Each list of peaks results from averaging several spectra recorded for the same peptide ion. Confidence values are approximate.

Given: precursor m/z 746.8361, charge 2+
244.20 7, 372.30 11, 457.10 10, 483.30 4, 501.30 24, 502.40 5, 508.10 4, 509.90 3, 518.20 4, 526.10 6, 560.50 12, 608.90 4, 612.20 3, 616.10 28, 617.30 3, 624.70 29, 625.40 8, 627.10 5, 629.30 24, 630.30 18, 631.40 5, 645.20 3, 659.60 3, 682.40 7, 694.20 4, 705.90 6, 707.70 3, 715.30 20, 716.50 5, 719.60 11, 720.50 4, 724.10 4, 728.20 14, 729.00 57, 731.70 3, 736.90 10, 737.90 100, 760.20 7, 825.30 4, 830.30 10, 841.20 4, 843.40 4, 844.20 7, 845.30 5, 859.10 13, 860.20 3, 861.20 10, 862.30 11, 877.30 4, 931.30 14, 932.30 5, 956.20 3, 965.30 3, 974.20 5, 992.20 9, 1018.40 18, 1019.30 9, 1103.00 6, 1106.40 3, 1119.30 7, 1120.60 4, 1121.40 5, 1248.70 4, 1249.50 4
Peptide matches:
1. EDETSTDVDEKPK | 99%
PTMs: none | Formula: C60H97N15O29 | Calculated monoisotopic mass: 1491.6577 Da | Backbone bonds with an ion: 11 of 12 | Protein match: Monocarboxylate transporter 1 (Slc16a1, P53987) | Location: 456-468 | Protein's organism: Rattus norvegicus | Order taken from the database: P12-K13
Annotation:
y2 244.20
y3 372.30
b4-H2O 457.10
y4-H2O 483.30
y4 501.30
y4 isotope 502.40
y9^2+ 509.90
y10^2+ 560.50
y5 616.10
y11^2+ 624.70
b6-H2O 645.20
y12^2+ 682.40
y6 715.30
parent-H2O^2+ 737.90
b7-H2O 760.20
y7 830.30
b8-H2O 859.10
b8-H2O isotope 860.20
b8 877.30
y8 931.30
y8 isotope 932.30
b9-H2O 974.20
b9 992.20
y9 1018.40
y9 isotope 1019.30
b10 1121.40
y11 1248.70
b11 1249.50

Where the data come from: Taxonomy: Rattus norvegicus. Tandem mass spectra were obtained by CID. Low-resolution MS/MS; allow 0.5 m/z on fragment masses.